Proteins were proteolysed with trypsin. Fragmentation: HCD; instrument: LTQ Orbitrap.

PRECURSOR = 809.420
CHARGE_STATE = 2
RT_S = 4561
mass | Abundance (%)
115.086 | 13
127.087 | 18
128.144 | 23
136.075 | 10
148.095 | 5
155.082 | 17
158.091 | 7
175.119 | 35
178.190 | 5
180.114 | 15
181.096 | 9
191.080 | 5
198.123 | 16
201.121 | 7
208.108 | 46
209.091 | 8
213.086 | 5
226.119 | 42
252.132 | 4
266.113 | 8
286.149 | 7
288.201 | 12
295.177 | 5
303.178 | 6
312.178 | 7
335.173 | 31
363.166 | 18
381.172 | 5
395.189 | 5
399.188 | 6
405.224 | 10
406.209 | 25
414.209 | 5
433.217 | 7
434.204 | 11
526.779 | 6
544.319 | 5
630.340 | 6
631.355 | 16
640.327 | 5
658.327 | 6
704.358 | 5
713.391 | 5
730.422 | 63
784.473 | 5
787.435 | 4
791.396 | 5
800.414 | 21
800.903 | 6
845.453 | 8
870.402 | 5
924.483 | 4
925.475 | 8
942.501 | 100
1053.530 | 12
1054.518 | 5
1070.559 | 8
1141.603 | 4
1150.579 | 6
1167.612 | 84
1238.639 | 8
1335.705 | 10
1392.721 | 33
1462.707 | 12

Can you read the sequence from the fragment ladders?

Precursor m/z = 809.420, charge = 2+, neutral mass = 1616.825 Da.

From the C-terminus, the y series, with water plus one proton (19.018) as its origin:
y1 175.119: +156.101 = R
y2 303.178: +128.059 = Q
y4 544.319: +241.141 = a gap, perhaps L/I + Q
y5 631.355: +87.036 = S
y6 730.422: +99.067 = V
y7 845.453: +115.031 = D
y8 942.501: +97.048 = P
y9 1070.559: +128.058 = Q
y10 1167.612: +97.053 = P
y11 1238.639: +71.027 = A
y12 1335.705: +97.066 = P
y13 1392.721: +57.016 = G
Last y ion to whole peptide (MH+): 225.11 = a gap, perhaps P + Q

These steps get as far as {225.11}GPAPQPDVS{241.141}QR, leaving the gaps open.

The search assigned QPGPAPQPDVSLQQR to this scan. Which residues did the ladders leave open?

- QP: calculated 225.111, observed 225.11
- LQ: calculated 241.143, observed 241.141
Its calculated mass is 1616.827 Da, and the precursor gives 1616.825.

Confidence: secure
Ions assigned: {"int(PG-CO)": 127.09, "int(PG)": 155.08, "y_1-NH3": 158.09, "y_1": 175.12, "a_2": 198.12, "int(SL)": 201.12, "b_2-H2O": 208.11, "b_2-NH3": 209.09, "int(PD)": 213.09, "b_2": 226.12, "int(PGP)": 252.13, "b_3-NH3": 266.11, "y_2-NH3": 286.15, "y_2": 303.18, "b_4-NH3": 363.17, "int(PDVS)": 399.19, "y_3-NH3": 414.21, "b_5-H2O": 433.22, "b_5-NH3": 434.20, "y_9-H2O++": 526.78, "y_4": 544.32, "y_5": 631.36, "int(PDVSLQ)": 640.33, "b_7-H2O": 658.33, "y_6-NH3": 713.39, "y_6": 730.42, "parent-H2O++": 800.41, "parent-NH3++": 800.90, "y_7": 845.45, "y_8-H2O": 924.48, "y_8-NH3": 925.48, "y_8": 942.50, "y_9-NH3": 1053.53, "y_9": 1070.56, "y_10-NH3": 1150.58, "y_10": 1167.61, "y_11": 1238.64, "y_12": 1335.71, "y_13": 1392.72}